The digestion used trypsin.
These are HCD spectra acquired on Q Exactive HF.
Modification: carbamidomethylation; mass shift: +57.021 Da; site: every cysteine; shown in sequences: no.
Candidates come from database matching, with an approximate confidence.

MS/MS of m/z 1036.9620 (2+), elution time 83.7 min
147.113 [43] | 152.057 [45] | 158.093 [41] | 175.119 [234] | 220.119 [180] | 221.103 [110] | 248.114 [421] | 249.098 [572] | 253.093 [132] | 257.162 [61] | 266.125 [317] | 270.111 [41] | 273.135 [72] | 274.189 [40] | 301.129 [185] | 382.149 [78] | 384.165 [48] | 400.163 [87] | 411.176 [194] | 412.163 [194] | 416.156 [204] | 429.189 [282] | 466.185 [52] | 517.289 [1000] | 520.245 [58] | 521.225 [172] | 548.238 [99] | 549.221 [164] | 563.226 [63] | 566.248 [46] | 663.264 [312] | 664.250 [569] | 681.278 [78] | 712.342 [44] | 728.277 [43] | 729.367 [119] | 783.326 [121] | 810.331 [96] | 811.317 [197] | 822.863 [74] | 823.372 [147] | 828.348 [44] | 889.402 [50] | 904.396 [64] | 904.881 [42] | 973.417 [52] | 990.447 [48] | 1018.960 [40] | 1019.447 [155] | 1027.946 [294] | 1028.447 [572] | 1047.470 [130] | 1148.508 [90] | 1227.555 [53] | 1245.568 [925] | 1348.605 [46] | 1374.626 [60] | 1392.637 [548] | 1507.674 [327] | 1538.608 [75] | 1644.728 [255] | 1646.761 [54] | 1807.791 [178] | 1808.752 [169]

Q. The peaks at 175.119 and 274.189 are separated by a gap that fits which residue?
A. The spacing comes out at 99.070. That corresponds to valine (V), residue mass 99.068.

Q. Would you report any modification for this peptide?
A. No, there is none to report.

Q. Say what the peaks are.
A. {"y(1)-17": 158.093, "y(1)": 175.119, "b(2)-18": 248.114, "b(2)-17": 249.098, "internal HD": 253.093, "y(2)-17": 257.162, "b(2)": 266.125, "internal PDG": 270.111, "internal HY-28": 273.135, "y(2)": 274.189, "internal HY": 301.129, "internal HDF": 400.163, "b(3)-18": 411.176, "b(3)-17": 412.163, "internal YHD": 416.156, "b(3)": 429.189, "y(4)": 517.289, "b(4)-18": 548.238, "b(4)-17": 549.221, "internal YHDF": 563.226, "b(4)": 566.248, "b(5)-18": 663.264, "b(5)-17": 664.250, "b(5)": 681.278, "y(6)-17": 712.342, "y(6)": 729.367, "b(6)-18": 810.331, "b(6)-17": 811.317, "y(14)^2+": 822.863, "b(6)": 828.348, "y(7)": 889.402, "y(15)^2+": 904.396, "y(8)-17": 973.417, "y(8)": 990.447, "p-18^2+": 1027.946, "p-17^2+": 1028.447, "y(9)": 1047.470, "y(10)": 1148.508, "y(11)-18": 1227.555, "y(11)": 1245.568, "y(12)-18": 1374.626, "y(12)": 1392.637, "y(13)": 1507.674, "b(13)-18": 1538.608, "y(14)": 1644.728, "y(15)": 1807.791}

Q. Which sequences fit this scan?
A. QHYHDFPTGTCPDGWVR
Confidence: very strong, 99%

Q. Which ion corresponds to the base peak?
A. The peak at m/z 517.289 comes from y(4), that is, the last 4 residues (GWVR), charge 1+.

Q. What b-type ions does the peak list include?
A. b2, b3, b4, b5 and b6.

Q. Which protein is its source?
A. C-type lectin domain-containing protein (clec-266, H2KZ07, Caenorhabditis elegans), residues 84 to 100.